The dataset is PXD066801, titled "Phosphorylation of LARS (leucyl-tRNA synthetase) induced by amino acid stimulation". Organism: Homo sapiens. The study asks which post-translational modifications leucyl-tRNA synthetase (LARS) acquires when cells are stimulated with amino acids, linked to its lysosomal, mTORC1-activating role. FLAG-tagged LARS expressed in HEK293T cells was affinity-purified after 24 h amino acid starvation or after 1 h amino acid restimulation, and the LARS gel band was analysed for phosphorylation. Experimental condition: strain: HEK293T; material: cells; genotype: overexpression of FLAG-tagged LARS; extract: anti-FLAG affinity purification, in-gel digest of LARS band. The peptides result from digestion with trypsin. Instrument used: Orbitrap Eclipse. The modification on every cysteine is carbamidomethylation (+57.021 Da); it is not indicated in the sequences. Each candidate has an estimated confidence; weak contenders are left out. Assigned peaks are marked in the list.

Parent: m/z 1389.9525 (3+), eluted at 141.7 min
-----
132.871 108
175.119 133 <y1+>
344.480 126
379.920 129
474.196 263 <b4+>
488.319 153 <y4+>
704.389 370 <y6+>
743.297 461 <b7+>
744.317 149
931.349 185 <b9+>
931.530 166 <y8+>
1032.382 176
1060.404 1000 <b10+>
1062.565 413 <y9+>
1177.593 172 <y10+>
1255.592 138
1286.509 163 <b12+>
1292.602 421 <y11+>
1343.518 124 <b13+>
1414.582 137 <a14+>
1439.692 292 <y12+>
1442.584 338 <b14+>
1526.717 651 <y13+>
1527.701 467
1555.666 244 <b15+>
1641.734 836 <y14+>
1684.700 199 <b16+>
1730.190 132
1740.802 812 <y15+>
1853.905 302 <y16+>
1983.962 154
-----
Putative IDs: {"SRDN[+0.9840]GPDGMEPEGVIESNWNEIVDSFDDMNLSESLLR": 0.90, "SR[+0.9840]DNGPDGMEPEGVIESNWNEIVDSFDDMNLSESLLR": 0.05}
Same sequence; the site is what is uncertain.
PTMs: deamidation on N4 | Formula: C174H267N47O68S2 | Theoretical neutral mass: 4166.8321 Da | Error: +0.9 ppm | Matched intensity: 83% | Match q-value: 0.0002 | From protein: Eukaryotic initiation factor 4A-I (EIF4A1, P60842) | Observed mass: 4166.836 Da | Stretches of unproven order: S1-N4, G5-D7, G8-M9, P11-E12, S17-E21, N30-L31, S32-E33, S34-L36